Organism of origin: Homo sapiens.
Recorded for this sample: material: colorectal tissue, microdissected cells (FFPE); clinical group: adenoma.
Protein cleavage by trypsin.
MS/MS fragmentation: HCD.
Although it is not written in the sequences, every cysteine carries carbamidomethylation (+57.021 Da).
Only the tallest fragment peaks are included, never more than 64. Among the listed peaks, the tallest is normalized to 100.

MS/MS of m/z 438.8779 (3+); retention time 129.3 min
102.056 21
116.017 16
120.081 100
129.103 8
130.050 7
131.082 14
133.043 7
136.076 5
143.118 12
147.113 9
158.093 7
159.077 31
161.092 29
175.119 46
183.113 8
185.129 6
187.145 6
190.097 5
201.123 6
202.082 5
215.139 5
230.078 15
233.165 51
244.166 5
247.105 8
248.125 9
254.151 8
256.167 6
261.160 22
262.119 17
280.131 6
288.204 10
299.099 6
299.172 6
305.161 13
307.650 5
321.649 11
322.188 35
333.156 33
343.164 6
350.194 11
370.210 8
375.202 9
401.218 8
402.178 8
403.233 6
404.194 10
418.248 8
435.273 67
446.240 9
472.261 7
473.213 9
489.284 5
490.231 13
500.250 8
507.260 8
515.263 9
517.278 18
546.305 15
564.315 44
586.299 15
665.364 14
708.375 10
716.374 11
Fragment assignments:
175.119 → y1 +R
322.188 → y2 +F
435.273 → y3 +L
564.315 → y4 +E
665.364 → y5 +T
261.160 → b2 +FI
375.202 → b3 +N
490.231 → b4 +D
158.093 → y1-NH3
305.161 → y2-NH3
418.248 → y3-NH3
546.305 → y4-H2O
404.194 → y6-H2O++
233.165 → a2
202.082 → internal ND-CO
230.078 → internal ND
343.164 → internal IND
102.056 → Imm-E
120.081 → Imm-F
133.043 → Imm-C(cam)
Candidate sequences:
1) FINDCTELFR (confidence 0.99)
Matched intensity: 53%; Backbone bonds with an ion: 8 of 9; Protein's organism: Homo sapiens; Order not fixed by the main ion series: F1-I2